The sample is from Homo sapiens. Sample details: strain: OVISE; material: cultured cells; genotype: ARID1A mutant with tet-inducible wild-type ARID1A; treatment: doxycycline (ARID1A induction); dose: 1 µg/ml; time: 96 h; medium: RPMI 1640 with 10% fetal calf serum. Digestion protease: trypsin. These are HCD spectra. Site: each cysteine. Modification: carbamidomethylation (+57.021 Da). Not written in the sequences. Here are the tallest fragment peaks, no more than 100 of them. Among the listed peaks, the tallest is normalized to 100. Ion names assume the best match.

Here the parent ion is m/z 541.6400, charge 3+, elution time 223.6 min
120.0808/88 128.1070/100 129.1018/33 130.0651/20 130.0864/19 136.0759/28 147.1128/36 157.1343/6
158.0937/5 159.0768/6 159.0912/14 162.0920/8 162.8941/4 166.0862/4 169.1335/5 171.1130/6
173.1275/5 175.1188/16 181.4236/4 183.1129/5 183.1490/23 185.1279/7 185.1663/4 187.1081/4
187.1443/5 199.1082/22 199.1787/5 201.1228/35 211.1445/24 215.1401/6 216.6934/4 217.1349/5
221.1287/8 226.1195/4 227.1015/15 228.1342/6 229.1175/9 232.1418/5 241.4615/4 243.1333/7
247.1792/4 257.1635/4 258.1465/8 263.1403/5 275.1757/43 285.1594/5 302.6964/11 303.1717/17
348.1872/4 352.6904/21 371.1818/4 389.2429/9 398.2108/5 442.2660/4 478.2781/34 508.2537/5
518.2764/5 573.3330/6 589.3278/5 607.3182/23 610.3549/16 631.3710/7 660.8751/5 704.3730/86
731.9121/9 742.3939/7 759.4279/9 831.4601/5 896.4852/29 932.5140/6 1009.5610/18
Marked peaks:
120.08	imm(F)
128.11	a1
129.10	y1-H2O
130.09	y1-NH3
147.11	y1
171.11	int TP-CO
183.15	int PL-CO
199.11	int TP
211.14	int PL
215.14	int IE-CO
243.13	int IE
258.15	y2-H2O
275.18	a2
285.16	b2-H2O
303.17	b2
389.24	y3
508.25	int HQIE
518.28	y4
610.35	y10++
631.37	y5
660.88	y11++
742.39	y6-NH3
759.43	y6
896.49	y7
1009.56	y8
Best match: [+42.0106]-IFTPLLHQIELEK (confidence 99%)
Mods: acetylation on the N-terminus
Mass error: -6.0 ppm
Explained intensity: 53%
Organism: Homo sapiens
Precursor neutral mass: 1621.898 Da